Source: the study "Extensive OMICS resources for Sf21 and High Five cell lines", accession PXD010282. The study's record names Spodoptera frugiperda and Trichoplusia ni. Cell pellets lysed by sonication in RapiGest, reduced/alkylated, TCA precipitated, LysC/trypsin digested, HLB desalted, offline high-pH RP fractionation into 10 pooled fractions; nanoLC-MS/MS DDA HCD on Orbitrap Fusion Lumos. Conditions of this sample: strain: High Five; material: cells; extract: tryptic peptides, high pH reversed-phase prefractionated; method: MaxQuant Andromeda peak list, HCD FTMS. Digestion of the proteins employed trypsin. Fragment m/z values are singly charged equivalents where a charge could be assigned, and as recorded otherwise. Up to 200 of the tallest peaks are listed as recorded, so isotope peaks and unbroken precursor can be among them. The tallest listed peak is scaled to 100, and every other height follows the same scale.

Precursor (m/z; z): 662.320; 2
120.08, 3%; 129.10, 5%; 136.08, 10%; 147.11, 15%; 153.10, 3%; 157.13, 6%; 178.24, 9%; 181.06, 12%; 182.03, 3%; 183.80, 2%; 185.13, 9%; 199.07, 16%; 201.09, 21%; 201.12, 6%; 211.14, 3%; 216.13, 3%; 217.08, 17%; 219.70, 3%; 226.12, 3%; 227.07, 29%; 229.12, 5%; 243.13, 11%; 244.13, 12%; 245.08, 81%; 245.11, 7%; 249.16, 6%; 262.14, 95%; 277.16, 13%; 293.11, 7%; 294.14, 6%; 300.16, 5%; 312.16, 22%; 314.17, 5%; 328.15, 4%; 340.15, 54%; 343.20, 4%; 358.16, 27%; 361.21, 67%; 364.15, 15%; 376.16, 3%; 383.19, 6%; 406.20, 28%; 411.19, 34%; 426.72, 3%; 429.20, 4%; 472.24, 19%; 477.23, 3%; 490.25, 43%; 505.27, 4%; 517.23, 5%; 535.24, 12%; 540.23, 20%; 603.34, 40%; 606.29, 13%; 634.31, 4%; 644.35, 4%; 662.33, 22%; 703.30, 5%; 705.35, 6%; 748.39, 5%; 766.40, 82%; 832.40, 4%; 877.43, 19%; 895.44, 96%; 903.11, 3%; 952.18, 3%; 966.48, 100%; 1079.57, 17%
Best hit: EDLAEYLEVN(+0.98)K
How sure: almost certain
Lower-ranked matches: none close
PTMs: deamidation on N10
Chemical formula: C58H90N12O23
Protein: Heat shock protein 83 (LOC113496266, A0A7E5VSK5)
Protein positions: 187-197
Taxon: Trichoplusia ni
Residues whose order the peaks leave open: E1-D2
Annotated peaks: 147.11: y1; 262.14: y2; 361.21: y3; 490.25: y4; 603.34: y5; 766.40: y6; 895.44: y7; 966.48: y8; 1079.57: y9; 245.08: b2; 358.16: b3; 429.20: b4; 129.10: y1-H2O; 244.13: y2-H2O; 343.20: y3-H2O; 472.24: y4-H2O; 748.39: y6-H2O; 877.43: y7-H2O; 227.07: b2-H2O; 340.15: b3-H2O; 411.19: b4-H2O; 540.23: b5-H2O; 703.30: b6-H2O; 217.08: a2; 157.13: internal LA-CO; 185.13: internal LA; 201.09: internal AE; 201.12: internal DL-CO; 229.12: internal DL; 243.13: internal LE; 249.16: internal YL-CO; 277.16: internal YL; 293.11: internal EY; 300.16: internal DLA; 314.17: internal LAE; 364.15: internal AEY; 406.20: internal EYL; 505.27: internal YLEV; 535.24: internal EYLE; 136.08: immonium Y